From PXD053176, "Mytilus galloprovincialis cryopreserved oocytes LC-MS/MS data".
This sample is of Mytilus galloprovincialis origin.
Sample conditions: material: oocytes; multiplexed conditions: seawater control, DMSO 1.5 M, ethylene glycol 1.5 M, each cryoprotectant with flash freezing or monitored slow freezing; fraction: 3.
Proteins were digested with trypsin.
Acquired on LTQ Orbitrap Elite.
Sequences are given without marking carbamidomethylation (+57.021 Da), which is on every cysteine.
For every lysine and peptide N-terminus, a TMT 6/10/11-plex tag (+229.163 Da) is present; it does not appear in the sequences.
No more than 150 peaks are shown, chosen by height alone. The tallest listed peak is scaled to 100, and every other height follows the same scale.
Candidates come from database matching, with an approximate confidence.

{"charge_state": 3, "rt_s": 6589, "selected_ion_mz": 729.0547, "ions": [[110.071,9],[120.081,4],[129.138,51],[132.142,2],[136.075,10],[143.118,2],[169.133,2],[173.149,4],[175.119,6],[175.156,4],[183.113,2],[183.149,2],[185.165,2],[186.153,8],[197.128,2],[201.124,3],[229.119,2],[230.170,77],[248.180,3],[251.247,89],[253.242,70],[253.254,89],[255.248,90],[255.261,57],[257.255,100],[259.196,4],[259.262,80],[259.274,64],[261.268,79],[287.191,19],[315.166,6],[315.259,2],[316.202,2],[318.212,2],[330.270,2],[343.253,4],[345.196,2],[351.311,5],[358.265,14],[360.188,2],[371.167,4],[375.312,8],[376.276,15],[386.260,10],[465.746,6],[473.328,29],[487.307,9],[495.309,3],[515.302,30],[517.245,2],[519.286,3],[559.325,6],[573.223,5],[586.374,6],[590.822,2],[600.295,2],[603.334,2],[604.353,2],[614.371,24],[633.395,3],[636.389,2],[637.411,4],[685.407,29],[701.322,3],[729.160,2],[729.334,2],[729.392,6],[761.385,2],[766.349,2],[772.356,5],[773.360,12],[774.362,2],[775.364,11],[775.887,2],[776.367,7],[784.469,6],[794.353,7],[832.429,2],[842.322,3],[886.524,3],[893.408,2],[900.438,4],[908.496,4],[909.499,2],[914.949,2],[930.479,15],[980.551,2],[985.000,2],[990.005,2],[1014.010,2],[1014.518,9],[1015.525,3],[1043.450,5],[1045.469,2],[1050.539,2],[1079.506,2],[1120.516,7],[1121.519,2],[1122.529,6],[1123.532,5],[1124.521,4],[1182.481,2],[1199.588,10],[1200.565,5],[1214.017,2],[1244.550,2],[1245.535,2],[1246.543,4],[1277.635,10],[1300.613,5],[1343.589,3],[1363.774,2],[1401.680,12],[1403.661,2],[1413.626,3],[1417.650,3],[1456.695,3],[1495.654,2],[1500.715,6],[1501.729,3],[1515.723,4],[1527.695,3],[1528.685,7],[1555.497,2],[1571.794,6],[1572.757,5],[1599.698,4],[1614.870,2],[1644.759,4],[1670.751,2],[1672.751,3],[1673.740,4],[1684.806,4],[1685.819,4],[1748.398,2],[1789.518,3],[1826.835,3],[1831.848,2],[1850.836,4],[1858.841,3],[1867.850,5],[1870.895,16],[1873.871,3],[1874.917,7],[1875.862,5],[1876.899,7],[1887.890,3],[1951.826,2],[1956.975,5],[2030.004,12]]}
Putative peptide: GVEVAVTTPGDGTNYPK with a sodium ion in place of a proton (+21.982 Da) (unlocalised) (0.90)
Protein match: peptidylprolyl isomerase (MGAL_10B090571, A0A8B6EBJ6)
Protein positions: 2-18
Precursor neutral mass: 2184.142 Da
Fragment ions:
- cleaved tag, 230.170
- reporter ion, 129.138
- b3, 515.302
- y2, 473.328
- b5, 685.407
- b4, 614.371
- b1, 287.191
- y1, 376.276
- a2, 358.265
- y11, 1401.680
- y9, 1199.588
- imm. Y, 136.075
- b2, 386.260
- a3, 487.307
- y13, 1571.794
- a4, 586.374
- b6, 784.469
- a1, 259.196
- y6, 908.496
- y6 isotope, 909.499
- y9++, 600.295
- y3, 636.389